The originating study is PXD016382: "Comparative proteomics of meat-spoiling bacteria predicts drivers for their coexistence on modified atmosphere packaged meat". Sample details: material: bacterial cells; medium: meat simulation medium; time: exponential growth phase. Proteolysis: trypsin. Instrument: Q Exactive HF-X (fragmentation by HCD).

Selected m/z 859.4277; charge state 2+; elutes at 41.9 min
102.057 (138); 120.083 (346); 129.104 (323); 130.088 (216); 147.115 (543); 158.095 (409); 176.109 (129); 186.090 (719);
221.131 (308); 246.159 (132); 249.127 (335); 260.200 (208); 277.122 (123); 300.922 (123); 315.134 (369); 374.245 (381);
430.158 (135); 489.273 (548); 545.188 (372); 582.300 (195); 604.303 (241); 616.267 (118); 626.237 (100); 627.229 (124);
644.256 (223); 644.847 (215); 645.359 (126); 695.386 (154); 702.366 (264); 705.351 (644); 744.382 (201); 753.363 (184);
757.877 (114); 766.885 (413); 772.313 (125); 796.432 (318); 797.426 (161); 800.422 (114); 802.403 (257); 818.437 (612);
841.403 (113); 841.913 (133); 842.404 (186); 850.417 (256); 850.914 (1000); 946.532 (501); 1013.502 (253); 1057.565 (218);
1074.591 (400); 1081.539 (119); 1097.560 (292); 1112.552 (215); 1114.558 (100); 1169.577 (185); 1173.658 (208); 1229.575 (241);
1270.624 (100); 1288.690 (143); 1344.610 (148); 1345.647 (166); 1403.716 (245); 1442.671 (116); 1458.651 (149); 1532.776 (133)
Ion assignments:
  147.115 y1
  260.200 y2
  374.245 y3
  489.273 y4
  604.303 y5
  705.351 y6
  818.437 y7
  946.532 y8
  1074.591 y9
  1173.658 y10
  1288.690 y11
  644.847 y11^2
  1403.716 y12
  702.366 y12^2
  1532.776 y13
  766.885 y13^2
  802.403 y14^2
  186.090 b2
  315.134 b3
  430.158 b4
  545.188 b5
  644.256 b6
  772.313 b7
  1013.502 b9
  1114.558 b10
  1229.575 b11
  1344.610 b12
  1458.651 b13
  129.104 y1-H2O
  130.088 y1-NH3
  800.422 y7-H2O
  1057.565 y9-NH3
  757.877 y13-H2O^2
  627.229 b6-NH3
  158.095 a2
  616.267 a6
  850.417 precursor-H2O^2
  850.914 precursor-NH3^2
  102.057 immonium E
Candidates, best first:
1. NAEDDVQKLTDDNIK - confident, 99%
PTMs: none | Monoisotopic mass: 1716.8166 Da | Precursor error: +14.1 ppm | Intensity explained: 72% | Bond coverage: 14 of 14 | Precursor neutral mass: 1716.841 Da